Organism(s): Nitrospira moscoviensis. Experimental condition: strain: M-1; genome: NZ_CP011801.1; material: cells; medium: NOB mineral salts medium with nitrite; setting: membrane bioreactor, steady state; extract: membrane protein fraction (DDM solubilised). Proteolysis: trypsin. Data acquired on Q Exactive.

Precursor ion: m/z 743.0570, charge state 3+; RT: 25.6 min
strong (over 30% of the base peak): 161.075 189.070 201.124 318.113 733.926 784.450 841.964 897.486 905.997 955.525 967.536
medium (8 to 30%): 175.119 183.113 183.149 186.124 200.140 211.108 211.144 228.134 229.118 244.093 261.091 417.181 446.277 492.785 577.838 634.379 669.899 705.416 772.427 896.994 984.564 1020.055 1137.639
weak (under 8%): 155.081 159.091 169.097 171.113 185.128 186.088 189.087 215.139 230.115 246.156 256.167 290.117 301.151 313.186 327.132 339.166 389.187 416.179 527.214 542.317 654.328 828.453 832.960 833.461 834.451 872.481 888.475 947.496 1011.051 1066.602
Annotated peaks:
175.12  y1 +R
446.28  y4 +TLG
984.56  y9
492.79  y9(2+)
542.32  y10(2+) +V
577.84  y11(2+) +A
634.38  y12(2+) +I
669.90  y13(2+) +A
705.42  y14(2+) +A
733.93  y15(2+) +G
784.45  y16(2+) +T
841.96  y17(2+) +D
906.00  y18(2+) +Q
955.53  y19(2+) +V
1020.06  y20(2+) +E
189.07  b2 +GM
318.11  b3 +E
417.18  b4 +V
967.54  y9-17
1066.60  y10-17
1137.64  y11-17
832.96  y17-18(2+)
896.99  y18-18(2+)
897.49  y18-17(2+)
1011.05  y20-18(2+)
161.08  a2
290.12  a3
389.19  a4
171.11  AV internal
185.13  AI internal
200.14  VQ-28 internal
201.12  EV-28 internal
211.11  EV-18 internal
215.14  TL internal
228.13  VQ internal
229.12  EV internal
230.12  TGA internal
244.09  QD internal
256.17  AAI internal
261.09  ME internal
301.15  TGAA internal
313.19  GAAI internal
833.46  y17-18(2+) M+1
Interpretation: GMEVQDTGAAIAVPVGRETLGR - 99%
Chemical formula: C93H159N29O32S | Calculated mass: 2226.1427 Da | Cleavages seen: 14 of 21 | Organism: Nitrospira moscoviensis | Neutral mass: 2226.149 Da | Residues whose order the peaks leave open: G1-M2, P14-E18, T19-G21